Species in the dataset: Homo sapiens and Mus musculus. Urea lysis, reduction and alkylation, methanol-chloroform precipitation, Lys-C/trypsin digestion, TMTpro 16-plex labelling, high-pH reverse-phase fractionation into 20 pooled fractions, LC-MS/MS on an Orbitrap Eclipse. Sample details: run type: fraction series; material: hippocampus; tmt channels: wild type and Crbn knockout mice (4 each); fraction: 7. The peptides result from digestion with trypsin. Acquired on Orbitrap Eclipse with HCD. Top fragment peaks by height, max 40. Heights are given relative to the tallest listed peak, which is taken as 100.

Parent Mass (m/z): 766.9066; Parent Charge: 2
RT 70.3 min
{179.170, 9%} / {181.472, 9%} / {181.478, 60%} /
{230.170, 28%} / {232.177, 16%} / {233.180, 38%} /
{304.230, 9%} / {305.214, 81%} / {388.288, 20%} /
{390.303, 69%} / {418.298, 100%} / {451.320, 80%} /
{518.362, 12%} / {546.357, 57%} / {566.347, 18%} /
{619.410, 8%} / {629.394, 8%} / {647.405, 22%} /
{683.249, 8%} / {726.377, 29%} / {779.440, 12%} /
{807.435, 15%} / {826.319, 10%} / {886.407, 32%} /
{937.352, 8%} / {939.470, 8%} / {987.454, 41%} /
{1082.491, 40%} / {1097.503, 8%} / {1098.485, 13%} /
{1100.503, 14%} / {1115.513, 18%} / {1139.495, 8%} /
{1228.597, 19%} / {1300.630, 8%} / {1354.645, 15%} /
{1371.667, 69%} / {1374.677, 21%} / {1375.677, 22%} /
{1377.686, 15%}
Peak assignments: 305.214 = tag ion, 390.303 = a1, 418.298 = b1, 451.320 = y1, 518.362 = a2, 546.357 = b2, 566.347 = y2, 619.410 = a3, 629.394 = b3-H2O, 647.405 = b3, 726.377 = y3, 779.440 = a4, 807.435 = b4, 886.407 = y4, 987.454 = y5, 1082.491 = b6, 1097.503 = y6-H2O, 1098.485 = y6-NH3, 1115.513 = y6
Leading candidate: (tmtpro)-LQTC(cam)C(cam)DK(tmtpro) (prob. 99%)
Modified residues: a TMTpro tag on the N-terminus, carbamidomethylation on C4, carbamidomethylation on C5 and a TMTpro tag on K7
Precursor error: +0.2 ppm
Protein: Albumin (Alb, P07724)
Location: 299-305
Precursor neutral mass: 1531.799 Da